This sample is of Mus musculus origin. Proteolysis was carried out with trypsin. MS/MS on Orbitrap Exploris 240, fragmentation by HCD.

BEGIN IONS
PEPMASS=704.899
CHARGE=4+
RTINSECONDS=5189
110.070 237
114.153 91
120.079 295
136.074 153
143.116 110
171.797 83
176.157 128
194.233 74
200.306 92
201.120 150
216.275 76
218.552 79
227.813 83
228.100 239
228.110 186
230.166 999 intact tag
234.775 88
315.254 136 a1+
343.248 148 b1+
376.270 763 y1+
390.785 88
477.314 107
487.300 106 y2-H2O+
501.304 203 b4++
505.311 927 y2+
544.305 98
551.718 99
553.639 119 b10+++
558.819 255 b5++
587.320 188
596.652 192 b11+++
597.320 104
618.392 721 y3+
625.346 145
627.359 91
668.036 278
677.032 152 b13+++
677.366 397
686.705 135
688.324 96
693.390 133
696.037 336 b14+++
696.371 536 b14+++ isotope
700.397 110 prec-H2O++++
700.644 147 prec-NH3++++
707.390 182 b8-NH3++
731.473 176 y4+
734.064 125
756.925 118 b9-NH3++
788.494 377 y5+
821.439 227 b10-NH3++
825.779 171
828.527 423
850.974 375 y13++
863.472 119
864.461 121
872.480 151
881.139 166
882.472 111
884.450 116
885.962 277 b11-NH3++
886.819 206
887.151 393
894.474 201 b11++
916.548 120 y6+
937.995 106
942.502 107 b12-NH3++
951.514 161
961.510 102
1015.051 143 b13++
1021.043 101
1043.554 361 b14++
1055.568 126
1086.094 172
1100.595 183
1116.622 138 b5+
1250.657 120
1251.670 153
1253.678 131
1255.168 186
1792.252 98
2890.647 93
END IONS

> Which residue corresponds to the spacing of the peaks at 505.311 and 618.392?
The interval measures 113.081 and matches leucine or isoleucine (L/I), residue mass 113.084.

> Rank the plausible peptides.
{"(tmt)-LWK(tmt)DDTGRVEELQGLLEK(tmt)": 0.99}

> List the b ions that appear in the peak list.
b1, b4, b5, b10, b11, b13 and b14.

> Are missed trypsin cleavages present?
2 altogether: after K3 and R8.